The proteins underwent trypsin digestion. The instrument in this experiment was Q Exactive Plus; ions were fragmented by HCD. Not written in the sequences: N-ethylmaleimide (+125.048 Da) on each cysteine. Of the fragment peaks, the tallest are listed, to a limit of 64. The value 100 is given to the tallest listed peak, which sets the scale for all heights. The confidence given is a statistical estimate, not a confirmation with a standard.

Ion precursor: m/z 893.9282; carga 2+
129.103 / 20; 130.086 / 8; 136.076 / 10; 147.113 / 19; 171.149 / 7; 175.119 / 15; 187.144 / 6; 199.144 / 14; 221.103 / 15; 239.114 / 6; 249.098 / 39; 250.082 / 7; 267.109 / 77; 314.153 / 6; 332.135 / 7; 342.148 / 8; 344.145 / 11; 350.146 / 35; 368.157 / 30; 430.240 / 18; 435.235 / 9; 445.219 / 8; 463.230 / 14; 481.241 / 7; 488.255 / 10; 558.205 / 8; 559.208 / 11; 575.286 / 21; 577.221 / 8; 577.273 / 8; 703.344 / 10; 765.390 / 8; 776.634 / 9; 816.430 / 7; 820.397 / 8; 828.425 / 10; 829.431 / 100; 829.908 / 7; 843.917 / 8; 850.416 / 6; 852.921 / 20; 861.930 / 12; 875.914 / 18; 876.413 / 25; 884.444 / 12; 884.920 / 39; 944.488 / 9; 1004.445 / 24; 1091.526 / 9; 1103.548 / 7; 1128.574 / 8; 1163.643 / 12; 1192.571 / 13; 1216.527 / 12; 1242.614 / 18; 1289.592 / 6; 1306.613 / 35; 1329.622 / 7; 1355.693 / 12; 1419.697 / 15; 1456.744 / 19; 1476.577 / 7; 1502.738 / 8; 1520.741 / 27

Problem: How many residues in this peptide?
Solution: 14 residues in total.

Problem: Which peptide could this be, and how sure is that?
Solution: EHTINTM(+15.99)QLQSCLK
Est. probability: 99%

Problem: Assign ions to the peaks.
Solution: {"y1": 147.113, "y3": 488.255, "y4": 575.286, "y5": 703.344, "y6": 816.430, "y7": 944.488, "y8": 1091.526, "y9": 1192.571, "y10": 1306.613, "y11": 1419.697, "y12": 1520.741, "b2": 267.109, "b3": 368.157, "b4": 481.241, "y1-18": 129.103, "y1-17": 130.086, "y9-64": 1128.574, "y10-64": 1242.614, "y10-17": 1289.592, "y11-64": 1355.693, "y12-64": 1456.744, "y12-18": 1502.738, "y13-18^2": 820.397, "b2-18": 249.098, "b3-18": 350.146, "b4-18": 463.230, "b5-18": 577.273, "a2": 239.114, "prec-64^2": 861.930, "prec-18^2": 884.920, "int CL-28": 314.153, "int CL": 342.148}

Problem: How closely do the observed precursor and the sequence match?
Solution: +1.6 ppm, based on a calculated m/z of 893.9268.

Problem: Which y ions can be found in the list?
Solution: y1, y3, y4, y5, y6, y7, y8, y9, y10, y11 and y12.

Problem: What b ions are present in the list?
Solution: b2, b3 and b4.